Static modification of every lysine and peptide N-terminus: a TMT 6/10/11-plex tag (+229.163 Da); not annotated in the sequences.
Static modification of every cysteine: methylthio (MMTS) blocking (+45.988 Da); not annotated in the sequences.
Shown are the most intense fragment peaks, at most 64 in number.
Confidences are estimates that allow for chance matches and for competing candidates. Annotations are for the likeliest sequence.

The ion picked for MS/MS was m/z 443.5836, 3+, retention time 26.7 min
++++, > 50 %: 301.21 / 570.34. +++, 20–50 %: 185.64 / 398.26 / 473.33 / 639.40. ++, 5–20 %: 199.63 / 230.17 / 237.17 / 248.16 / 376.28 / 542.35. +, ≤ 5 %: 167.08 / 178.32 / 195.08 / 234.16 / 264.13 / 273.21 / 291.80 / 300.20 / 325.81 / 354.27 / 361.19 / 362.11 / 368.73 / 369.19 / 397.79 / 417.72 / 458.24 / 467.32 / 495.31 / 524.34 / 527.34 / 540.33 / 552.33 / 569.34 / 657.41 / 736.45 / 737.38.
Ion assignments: 230.17: whole tag, 237.17: y(2)++, 273.21: a(1), 301.21: b(1), 362.11: internal-PPS[Phospho], 368.73: y(5)-H3PO4++, 369.19: y(4)++, 376.28: y(1), 398.26: b(2), 417.72: y(5)++, 467.32: a(3), 473.33: y(2), 495.31: b(3), 542.35: y(3)-H3PO4, 639.40: y(4)-H3PO4, 736.45: y(5)-H3PO4, 737.38: y(4)
Putative peptide: APPPPS[Phospho]PK
Est. probability: 0.99
Competing matches: none
PTMs: phosphorylation on S6
Chemical formula: C53[13C]8H100N11[15N]2O17P
Theoretical neutral mass: 1327.7307 Da
Error: -1.3 ppm
Share of listed intensity explained: 65%
Bond coverage: 6 of 7
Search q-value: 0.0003
Measured neutral mass: 1327.729 Da
Order not shown by the fragments: P5-S6

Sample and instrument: This one is from Mus musculus. Sample conditions: strain: C57BL/6J; material: quadriceps muscle; extract: TiO2 phosphopeptide enrichment (acetyl-lysine flow-through); sex: female; mixed groups: young, aged, aged + Corylin, pooled reference. Digestion: trypsin. Spectra from Orbitrap Fusion Lumos.